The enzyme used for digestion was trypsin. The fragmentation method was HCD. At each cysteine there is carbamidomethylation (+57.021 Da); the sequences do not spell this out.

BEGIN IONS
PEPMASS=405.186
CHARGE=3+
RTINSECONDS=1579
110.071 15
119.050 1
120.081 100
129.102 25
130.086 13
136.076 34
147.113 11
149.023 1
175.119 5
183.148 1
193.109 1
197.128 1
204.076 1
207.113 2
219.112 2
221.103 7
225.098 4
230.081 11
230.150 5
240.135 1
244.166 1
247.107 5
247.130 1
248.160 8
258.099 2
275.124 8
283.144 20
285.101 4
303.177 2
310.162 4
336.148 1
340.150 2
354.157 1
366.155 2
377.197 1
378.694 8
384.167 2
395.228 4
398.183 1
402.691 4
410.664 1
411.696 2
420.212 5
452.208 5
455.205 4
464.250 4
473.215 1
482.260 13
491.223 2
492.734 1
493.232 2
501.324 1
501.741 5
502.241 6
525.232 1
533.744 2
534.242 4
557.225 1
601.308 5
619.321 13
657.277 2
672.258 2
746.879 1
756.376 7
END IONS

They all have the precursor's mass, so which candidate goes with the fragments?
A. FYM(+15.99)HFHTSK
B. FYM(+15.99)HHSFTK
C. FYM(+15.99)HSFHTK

The answer is B. Matches among the b and y ions: 7 for A, 10 for B and 8 for C.

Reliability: 99%
Annotation: 110.071: immonium H, 120.081: immonium F, 129.102: y_1-H2O+, 130.086: y_1-NH3+, 136.076: immonium Y, 147.113: y_1+, 225.098: int HS, 230.150: y_2-H2O+, 247.130: int HH-CO, 248.160: y_2+, 275.124: int HH, 283.144: a_2+, 285.101: int M(+15.99)H, 310.162: y_5++, 378.694: y_6++, 395.228: y_3+, 420.212: y_7-CH4SO++, 452.208: y_7++, 464.250: y_4-H2O+, 473.215: int HSFT, 482.260: y_4+, 501.741: y_8-CH4SO++, 502.241: y_8-CH4SO++ isotope, 525.232: y_8-NH3++, 533.744: y_8++, 601.308: y_5-H2O+, 619.321: y_5+, 756.376: y_6+